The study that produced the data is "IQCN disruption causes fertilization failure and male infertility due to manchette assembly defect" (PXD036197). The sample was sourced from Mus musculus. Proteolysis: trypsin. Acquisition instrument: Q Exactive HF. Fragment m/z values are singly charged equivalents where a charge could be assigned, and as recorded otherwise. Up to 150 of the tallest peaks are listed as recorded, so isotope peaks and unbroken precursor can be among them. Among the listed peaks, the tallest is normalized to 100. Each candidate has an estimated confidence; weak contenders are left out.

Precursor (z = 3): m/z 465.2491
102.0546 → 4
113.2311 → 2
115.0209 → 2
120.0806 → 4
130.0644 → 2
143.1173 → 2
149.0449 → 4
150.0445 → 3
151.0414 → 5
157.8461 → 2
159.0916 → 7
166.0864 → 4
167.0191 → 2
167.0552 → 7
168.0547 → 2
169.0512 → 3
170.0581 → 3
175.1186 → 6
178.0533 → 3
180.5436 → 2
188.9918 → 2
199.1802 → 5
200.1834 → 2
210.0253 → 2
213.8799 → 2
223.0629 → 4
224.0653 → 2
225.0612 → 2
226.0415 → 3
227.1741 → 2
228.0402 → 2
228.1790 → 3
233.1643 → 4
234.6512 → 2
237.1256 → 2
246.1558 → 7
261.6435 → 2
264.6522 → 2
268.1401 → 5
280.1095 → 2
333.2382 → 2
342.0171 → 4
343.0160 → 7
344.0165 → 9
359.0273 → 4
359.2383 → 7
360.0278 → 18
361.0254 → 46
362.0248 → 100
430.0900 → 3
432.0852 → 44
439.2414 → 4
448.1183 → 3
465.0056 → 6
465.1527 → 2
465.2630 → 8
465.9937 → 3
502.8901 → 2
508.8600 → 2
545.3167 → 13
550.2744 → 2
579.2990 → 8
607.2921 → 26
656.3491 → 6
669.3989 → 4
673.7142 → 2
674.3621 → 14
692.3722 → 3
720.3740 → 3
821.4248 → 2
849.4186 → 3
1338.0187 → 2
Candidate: (pyro)-QRPGQGLEWIAR
Probability correct: 99%
Theoretical neutral mass: 1392.7262 Da | Precursor error: -0.5 ppm | Matched intensity: 25% | Backbone bonds with an ion: 8 of 11 | Precursor neutral mass: 1392.725 Da | Order not shown by the fragments: Q1-R2, P3-Q5
Assignments:
m/z 175.1186: y1
m/z 246.1558: y2
m/z 359.2383: y3
m/z 545.3167: y4
m/z 674.3621: y5
m/z 268.1401: b2
m/z 550.2744: b5
m/z 607.2921: b6
m/z 720.3740: b7
m/z 849.4186: b8
m/z 264.6522: y4-NH3++
m/z 656.3491: y5-H2O
m/z 579.2990: a6
m/z 821.4248: a8
m/z 439.2414: internal-RPGQ
m/z 102.0546: imm. E
m/z 159.0916: imm. W